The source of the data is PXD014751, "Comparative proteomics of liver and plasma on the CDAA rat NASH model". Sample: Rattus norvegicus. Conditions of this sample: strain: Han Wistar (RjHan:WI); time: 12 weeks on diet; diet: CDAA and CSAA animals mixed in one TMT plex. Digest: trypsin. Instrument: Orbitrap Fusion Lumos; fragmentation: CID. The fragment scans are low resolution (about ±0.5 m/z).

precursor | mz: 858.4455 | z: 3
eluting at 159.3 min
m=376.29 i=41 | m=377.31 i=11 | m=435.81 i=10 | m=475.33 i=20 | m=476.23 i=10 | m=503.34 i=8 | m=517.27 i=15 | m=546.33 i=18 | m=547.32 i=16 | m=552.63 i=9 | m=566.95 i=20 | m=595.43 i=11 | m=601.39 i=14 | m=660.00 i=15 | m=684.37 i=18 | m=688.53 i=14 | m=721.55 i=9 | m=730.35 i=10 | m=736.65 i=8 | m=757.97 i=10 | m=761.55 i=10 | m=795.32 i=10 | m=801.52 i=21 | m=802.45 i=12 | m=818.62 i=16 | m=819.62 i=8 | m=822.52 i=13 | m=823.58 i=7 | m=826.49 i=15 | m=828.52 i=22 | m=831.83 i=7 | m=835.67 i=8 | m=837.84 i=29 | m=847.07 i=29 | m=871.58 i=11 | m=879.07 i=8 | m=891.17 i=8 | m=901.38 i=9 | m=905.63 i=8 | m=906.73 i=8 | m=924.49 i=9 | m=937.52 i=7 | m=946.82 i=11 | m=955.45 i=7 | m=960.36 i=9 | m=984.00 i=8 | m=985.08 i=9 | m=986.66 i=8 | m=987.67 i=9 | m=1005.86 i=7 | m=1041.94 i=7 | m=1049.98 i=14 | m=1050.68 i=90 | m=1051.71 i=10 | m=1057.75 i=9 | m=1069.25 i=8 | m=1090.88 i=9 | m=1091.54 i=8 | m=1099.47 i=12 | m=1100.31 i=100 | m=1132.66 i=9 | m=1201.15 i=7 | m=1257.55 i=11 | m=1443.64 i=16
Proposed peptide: (+229.16)-GSGGLSIGQAGEFDYSGSQAVK(+229.16)
Probability: 0.99
Cleavages seen: 12 of 21
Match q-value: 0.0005
Protein: Carbamoyl-phosphate synthase [ammonia], mitochondrial (Cps1, P07756)
Species: Rattus norvegicus
Measured neutral mass: 2572.315 Da
Stretches of unproven order: G1-L5, G8-Q9, E12-Y15, S18-Q19
Peak annotations: y1 376.29 | y2 475.33 | y3 546.33 | y5 761.55 | y6 818.62 | y7 905.63 | y11^2+ 730.35 | b5 601.39 | b6 688.53 | b7 801.52 | b9 986.66 | b10 1057.75 | b20^2+ 1049.98 | b21^2+ 1099.47 | y11-H2O^2+ 721.55 | y1 M+1 377.31 | b7 M+1 802.45 | y6 M+1 819.62